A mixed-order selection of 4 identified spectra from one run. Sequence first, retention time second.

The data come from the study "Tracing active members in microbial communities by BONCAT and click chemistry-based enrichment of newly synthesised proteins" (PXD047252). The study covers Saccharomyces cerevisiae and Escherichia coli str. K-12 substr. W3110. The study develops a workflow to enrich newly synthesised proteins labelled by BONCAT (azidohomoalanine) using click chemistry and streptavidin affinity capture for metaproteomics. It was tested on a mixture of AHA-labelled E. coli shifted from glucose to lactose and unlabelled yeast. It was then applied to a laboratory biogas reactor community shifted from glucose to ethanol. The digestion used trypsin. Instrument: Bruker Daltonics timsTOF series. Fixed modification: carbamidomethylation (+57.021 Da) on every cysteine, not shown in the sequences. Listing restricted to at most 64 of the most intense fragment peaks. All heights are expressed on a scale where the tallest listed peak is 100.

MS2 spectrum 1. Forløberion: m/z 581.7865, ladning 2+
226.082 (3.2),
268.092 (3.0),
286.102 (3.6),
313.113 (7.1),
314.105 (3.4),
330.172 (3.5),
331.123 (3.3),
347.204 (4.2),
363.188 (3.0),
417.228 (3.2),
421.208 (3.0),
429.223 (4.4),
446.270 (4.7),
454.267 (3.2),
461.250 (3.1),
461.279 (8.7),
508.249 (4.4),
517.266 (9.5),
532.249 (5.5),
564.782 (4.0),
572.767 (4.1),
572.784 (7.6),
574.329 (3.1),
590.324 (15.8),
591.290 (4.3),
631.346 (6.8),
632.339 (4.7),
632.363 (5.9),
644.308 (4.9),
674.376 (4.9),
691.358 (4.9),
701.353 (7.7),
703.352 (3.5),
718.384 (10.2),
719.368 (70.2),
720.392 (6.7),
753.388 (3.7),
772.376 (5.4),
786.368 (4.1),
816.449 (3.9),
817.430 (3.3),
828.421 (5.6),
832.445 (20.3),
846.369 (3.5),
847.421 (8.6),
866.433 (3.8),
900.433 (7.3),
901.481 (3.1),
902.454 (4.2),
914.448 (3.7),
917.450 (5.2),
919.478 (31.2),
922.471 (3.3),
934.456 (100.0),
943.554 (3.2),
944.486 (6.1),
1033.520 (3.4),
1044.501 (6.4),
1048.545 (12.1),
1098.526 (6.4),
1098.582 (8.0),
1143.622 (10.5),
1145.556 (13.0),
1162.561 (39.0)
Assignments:
461.279 y4
590.324 y5
719.368 y6
832.445 y7
919.478 y8
1033.520 y9
517.266 y9++
331.123 b3
701.353 y6-H2O
902.454 y8-NH3
226.082 b2-H2O
313.113 b3-H2O
572.784 precursor-H2O++
1162.561 precursor
First choice: ENSLEETKGR (99%)
Retention time: 18.7 min

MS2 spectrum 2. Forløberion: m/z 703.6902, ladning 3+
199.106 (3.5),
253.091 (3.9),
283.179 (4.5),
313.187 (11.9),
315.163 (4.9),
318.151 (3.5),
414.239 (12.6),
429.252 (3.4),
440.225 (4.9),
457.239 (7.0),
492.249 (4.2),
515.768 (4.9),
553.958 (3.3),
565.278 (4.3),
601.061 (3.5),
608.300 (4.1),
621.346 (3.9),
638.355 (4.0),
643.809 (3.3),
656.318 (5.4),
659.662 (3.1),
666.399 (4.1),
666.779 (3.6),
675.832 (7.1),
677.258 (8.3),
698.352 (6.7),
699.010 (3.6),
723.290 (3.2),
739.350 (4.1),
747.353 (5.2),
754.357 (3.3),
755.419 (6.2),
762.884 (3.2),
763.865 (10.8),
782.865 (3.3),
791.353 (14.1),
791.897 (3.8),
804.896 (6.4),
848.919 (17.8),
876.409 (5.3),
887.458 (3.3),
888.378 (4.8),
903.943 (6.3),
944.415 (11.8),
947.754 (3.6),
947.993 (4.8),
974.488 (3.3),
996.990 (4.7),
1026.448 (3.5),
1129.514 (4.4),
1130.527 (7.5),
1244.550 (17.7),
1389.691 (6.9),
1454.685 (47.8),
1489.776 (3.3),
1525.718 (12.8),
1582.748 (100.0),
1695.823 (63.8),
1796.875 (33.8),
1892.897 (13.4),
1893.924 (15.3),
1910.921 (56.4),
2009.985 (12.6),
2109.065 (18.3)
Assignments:
677.258 y6
944.415 y9
1129.514 y11
1244.550 y12
1454.685 y14
1525.718 y15
1582.748 y16
1695.823 y17
1796.875 y18
1910.921 y19
2009.985 y20
313.187 b3
414.239 b4
754.357 y15-H2O++
782.865 y16-H2O++
1892.897 y19-H2O
1893.924 y19-NH3
996.990 y20-NH3++
638.355 b7-NH3
2109.065 precursor
253.091 int DH
315.163 int VNT
First choice: VVNTLGAPIDGKGPLDHDGFS (99%)
Retention time: 33.8 min

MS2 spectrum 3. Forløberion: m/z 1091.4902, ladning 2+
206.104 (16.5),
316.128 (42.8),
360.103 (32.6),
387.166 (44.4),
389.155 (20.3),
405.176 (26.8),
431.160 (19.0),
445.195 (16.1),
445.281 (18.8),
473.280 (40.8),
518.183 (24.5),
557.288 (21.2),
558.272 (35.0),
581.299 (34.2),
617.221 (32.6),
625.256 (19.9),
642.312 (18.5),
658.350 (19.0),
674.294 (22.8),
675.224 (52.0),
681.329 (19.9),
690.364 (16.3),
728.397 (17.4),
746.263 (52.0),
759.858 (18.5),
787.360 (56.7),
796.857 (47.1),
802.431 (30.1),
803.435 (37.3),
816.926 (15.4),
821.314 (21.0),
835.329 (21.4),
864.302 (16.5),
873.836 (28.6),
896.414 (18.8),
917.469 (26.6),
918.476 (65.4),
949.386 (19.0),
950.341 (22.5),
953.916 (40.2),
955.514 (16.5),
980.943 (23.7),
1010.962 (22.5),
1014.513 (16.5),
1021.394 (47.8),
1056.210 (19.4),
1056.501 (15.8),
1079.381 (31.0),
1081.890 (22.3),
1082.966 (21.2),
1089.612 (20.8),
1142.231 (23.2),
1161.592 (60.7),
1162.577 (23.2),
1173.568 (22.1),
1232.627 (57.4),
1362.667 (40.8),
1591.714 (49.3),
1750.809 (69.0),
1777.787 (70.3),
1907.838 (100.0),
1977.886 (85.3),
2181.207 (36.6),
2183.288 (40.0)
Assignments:
405.176 y3
821.314 y6
950.341 y7
1021.394 y8
473.280 b4
802.431 b7
917.469 b8
1014.513 b9
1161.592 b10
1232.627 b11
1591.714 b14
1777.787 b15
1977.886 b17
387.166 y3-H2O
445.281 a4
1082.966 precursor-NH3++
360.103 int EDD
431.160 int DWE
445.195 int SIED
First choice: YPIVSIEDPFAEDDWEAW (98%)
Retention time: 64.1 min

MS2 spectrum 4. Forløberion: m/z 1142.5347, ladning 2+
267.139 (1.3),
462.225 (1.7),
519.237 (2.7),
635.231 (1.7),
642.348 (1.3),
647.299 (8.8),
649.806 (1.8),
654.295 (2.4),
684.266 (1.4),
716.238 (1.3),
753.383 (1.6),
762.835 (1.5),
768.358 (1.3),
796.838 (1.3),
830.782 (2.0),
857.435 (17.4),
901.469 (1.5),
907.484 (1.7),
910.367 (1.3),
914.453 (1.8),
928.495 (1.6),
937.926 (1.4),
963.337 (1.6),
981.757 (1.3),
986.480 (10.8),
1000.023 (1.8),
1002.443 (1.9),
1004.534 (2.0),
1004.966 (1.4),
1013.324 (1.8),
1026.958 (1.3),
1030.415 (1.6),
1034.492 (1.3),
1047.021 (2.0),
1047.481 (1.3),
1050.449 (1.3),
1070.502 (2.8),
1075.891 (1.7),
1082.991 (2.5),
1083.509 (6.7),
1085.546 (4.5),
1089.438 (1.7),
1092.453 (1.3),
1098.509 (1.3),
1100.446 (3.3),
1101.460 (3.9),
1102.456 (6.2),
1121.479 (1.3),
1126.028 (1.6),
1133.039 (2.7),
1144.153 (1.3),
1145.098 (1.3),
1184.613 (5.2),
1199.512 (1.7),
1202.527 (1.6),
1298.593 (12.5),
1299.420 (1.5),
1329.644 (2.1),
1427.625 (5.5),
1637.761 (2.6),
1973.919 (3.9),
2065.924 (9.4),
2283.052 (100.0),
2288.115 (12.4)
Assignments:
462.225 y5
519.237 y6
647.299 y7
857.435 y9
986.480 y10
1085.546 y11
1184.613 y12
1100.446 b10
1199.512 b11
1298.593 b12
649.806 b12++
1427.625 b13
762.835 b14++
1637.761 b15
1004.966 b19++
2065.924 b20
1082.991 b21++
1098.509 y21-NH3++
First choice: AVMDDHTCAVVVEPIQGEGGVT (99%)
Retention time: 35.9 min